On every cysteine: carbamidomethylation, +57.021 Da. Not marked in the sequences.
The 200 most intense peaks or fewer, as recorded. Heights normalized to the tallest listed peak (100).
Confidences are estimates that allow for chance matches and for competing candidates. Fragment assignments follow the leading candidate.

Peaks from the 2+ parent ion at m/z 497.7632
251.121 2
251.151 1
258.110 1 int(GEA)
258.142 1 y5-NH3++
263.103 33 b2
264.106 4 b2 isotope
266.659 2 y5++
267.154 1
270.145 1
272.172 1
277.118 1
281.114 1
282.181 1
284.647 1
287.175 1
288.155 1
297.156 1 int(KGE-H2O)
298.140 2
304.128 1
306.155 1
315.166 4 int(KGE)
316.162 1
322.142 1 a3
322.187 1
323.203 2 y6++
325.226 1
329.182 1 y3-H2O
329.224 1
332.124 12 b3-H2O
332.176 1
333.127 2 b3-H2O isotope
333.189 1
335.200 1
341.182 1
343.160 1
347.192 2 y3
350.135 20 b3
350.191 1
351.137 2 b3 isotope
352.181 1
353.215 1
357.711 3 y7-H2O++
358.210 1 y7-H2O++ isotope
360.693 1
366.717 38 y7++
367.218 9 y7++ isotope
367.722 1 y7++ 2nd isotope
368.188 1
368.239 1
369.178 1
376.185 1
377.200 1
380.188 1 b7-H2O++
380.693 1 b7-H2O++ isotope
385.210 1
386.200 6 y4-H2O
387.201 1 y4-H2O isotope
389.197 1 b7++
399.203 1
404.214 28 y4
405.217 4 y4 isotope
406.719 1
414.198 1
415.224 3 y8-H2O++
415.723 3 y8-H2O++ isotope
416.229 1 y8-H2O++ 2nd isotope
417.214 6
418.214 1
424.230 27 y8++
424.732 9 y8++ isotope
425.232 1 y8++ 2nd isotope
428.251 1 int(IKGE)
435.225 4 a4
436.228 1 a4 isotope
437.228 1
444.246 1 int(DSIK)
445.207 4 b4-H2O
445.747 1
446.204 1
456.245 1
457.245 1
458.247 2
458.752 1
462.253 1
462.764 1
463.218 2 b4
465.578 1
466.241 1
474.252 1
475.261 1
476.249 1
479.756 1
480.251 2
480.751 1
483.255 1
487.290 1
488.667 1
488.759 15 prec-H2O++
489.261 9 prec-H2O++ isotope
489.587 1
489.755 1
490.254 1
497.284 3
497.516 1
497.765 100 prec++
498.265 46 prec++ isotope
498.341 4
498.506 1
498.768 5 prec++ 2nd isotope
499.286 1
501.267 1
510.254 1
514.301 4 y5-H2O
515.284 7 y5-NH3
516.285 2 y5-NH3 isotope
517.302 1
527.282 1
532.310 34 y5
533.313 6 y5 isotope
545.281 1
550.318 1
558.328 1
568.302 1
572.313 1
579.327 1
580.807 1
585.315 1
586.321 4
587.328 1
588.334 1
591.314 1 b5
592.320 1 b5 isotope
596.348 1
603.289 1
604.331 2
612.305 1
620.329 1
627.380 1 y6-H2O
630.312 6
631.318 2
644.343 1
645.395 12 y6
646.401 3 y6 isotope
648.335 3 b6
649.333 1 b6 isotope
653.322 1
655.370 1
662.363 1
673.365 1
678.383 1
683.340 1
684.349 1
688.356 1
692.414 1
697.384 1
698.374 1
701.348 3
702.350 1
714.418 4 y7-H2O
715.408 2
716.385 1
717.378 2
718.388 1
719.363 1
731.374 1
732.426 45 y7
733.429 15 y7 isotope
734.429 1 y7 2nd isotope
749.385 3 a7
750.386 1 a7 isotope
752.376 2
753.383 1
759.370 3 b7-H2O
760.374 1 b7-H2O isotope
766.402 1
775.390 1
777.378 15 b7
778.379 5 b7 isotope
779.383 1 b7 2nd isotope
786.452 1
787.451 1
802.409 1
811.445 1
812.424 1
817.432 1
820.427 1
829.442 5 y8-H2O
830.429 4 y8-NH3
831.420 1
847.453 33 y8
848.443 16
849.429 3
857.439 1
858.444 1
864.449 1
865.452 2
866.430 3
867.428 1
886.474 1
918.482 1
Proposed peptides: {"FDSIKGEAK": "99%"}
Chemical formula: C44H71N11O15
Theoretical neutral mass: 993.5131 Da
Share of listed intensity explained: 81%
From protein: Antifreeze protein (MXAN_5582, Q1D0V2)
Protein positions: 4-12
Organism: Myxococcus xanthus
Peptide ends: one end was not made by the enzyme
Order taken from the database: A8-K9

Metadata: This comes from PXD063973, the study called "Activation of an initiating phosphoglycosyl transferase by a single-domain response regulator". Origin (species): Myxococcus xanthus DK 1622. Experimental condition: strain: DK1622 background; material: cells. Proteins were subjected to digestion with trypsin. The spectra come from Orbitrap Exploris 480, and fragmentation was by HCD.